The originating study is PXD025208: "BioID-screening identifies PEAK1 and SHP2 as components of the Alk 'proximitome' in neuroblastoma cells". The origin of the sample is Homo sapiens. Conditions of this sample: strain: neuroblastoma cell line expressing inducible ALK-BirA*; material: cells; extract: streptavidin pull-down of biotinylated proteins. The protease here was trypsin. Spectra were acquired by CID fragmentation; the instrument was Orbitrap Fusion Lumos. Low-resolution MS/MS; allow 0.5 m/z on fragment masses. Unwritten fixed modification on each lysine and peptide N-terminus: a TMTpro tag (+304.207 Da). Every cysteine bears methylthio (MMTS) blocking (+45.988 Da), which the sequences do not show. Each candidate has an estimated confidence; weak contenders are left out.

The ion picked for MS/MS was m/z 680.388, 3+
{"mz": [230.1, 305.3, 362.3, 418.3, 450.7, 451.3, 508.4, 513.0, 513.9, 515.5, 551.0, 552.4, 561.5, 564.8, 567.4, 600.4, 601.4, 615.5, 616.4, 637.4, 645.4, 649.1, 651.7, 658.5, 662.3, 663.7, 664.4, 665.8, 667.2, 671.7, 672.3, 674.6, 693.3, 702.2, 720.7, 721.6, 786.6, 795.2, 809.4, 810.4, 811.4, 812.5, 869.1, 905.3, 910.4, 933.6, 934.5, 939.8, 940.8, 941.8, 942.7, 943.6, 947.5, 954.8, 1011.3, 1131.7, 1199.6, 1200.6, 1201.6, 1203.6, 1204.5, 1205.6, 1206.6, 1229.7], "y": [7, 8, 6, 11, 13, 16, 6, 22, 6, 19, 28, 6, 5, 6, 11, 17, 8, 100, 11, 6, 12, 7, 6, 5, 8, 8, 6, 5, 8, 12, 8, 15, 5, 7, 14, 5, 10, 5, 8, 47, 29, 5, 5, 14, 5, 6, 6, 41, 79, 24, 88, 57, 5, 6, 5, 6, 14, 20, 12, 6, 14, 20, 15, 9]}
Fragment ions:
mz,ion
615.5,b5(2+)
810.4,y4
939.8,y5
811.4,y4 isotope
551.0,b4(2+)
515.5,b3(2+)
600.4,y2
451.3,y1
674.6,parent-18(3+)
720.7,b7(2+)
786.6,y8(2+)
1229.7,b5
601.4,y2 isotope
795.2,b8(2+)
What it could be:
1. YKEAEPLCK	very strong
PTMs: only the fixed ones
Intensity explained: 36%
Bonds covered: 6 of 8
Neutral mass: 2038.142 Da
Stretches of unproven order: K2-E3, P6-L7